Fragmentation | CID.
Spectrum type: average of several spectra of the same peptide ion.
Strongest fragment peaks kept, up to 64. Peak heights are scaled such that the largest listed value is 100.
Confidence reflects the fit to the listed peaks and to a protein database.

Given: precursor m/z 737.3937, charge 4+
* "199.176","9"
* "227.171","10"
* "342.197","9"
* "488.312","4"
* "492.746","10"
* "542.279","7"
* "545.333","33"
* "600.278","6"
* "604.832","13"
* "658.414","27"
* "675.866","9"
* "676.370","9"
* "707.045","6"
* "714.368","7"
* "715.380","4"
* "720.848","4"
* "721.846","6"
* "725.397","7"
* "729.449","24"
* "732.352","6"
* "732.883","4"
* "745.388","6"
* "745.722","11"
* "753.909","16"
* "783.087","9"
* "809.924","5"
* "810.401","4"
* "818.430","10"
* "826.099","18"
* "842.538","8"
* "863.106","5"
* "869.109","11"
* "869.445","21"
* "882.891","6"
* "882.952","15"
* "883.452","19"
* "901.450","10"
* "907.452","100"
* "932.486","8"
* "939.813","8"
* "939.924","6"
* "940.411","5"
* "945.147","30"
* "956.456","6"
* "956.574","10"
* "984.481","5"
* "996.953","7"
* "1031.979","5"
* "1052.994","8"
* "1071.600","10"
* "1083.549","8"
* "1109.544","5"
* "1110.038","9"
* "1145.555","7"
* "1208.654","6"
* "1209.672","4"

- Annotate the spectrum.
  488.312 (y4); 545.333 (y5 +G); 658.414 (y6 +I); 729.449 (y7 +A); 842.538 (y8 +L); 956.574 (y9 +N); 1071.600 (y10 +D); 1208.654 (y11 +H); 604.832 (y11²⁺); 675.866 (y13²⁺ +AA); 725.397 (y14²⁺ +V); 753.909 (y15²⁺ +G); 818.430 (y16²⁺ +E); 882.952 (y17²⁺ +E); 932.486 (y18²⁺ +V); 707.045 (y20³⁺ +RV); 745.388 (y21³⁺ +D); 783.087 (y22³⁺ +L); 826.099 (y23³⁺ +E); 869.109 (y24³⁺ +E); 907.452 (y25³⁺ +D); 945.147 (y26³⁺ +L); 227.171 (b2 +LL); 342.197 (b3 +D); 600.278 (b5 +EE); 984.481 (b8 +LDR); 492.746 (b8²⁺); 1083.549 (b9 +V); 542.279 (b9²⁺); 720.848 (b12²⁺ +VEE); 1052.994 (b19²⁺); 1109.544 (b20²⁺ +L); 809.924 (y16-NH3²⁺); 199.176 (a2); 732.883 (precursor-H2O⁴⁺); 676.370 (y13²⁺ M+1); 745.722 (y21³⁺ M+1); 869.445 (y24³⁺ M+1); 883.452 (y17²⁺ M+1); 1110.038 (b20²⁺ M+1); 1209.672 (y11 M+1)

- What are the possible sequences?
  LLDEELDRVVEEGVAAHDNLAIGTVIR (confidence 99%)

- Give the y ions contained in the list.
  y4, y5, y6, y7, y8, y9, y10, y11, y13, y14, y15, y16, y17, y18, y20, y21, y22, y23, y24, y25 and y26.